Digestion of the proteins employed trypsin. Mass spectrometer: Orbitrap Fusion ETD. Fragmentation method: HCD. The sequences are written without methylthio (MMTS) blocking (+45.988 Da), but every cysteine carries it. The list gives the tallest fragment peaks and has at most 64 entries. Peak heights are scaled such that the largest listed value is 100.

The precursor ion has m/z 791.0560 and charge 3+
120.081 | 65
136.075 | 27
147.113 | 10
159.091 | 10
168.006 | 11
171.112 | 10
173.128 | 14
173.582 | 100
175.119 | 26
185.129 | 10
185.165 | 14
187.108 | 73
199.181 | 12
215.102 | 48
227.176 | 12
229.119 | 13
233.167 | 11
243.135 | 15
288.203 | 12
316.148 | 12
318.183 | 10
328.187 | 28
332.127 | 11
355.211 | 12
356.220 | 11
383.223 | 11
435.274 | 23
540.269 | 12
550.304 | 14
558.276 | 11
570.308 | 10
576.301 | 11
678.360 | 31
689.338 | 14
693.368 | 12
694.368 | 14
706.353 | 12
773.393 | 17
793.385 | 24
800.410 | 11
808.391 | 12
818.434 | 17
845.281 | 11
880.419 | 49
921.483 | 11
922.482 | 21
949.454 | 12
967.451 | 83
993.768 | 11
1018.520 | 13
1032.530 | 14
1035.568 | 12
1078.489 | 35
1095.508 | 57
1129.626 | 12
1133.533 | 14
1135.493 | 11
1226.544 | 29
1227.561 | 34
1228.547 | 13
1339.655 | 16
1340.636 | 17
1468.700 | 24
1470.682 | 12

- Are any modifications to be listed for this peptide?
  None to report.

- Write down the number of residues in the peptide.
  It has 20 residues.

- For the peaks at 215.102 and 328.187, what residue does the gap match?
  The observed gap, 113.085, agrees with the residue mass of leucine or isoleucine (L/I), 113.084.

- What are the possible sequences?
  - DVLFSDLIELMQSSDQDFLR, 99%

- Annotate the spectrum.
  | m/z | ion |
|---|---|
| 175.119 | y1 |
| 288.203 | y2 |
| 435.274 | y3 |
| 550.304 | y4 |
| 678.360 | y5 |
| 793.385 | y6 |
| 880.419 | y7 |
| 967.451 | y8 |
| 1095.508 | y9 |
| 1226.544 | y10 |
| 215.102 | b2 |
| 328.187 | b3 |
| 1032.530 | b9 |
| 949.454 | y8-H2O |
| 1078.489 | y9-NH3 |
| 187.108 | a2 |
| 199.181 | internal LI-CO |
| 227.176 | internal LI |
| 229.119 | internal DL |
| 243.135 | internal IE |
| 356.220 | internal LIE |
| 120.081 | immonium F |

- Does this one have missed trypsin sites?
  Count: 0.

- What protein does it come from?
  Unconventional myosin-If (Myo1f, P70248), residues 522 to 541.

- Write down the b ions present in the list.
  b2, b3 and b9.

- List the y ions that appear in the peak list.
  y1, y2, y3, y4, y5, y6, y7, y8, y9 and y10.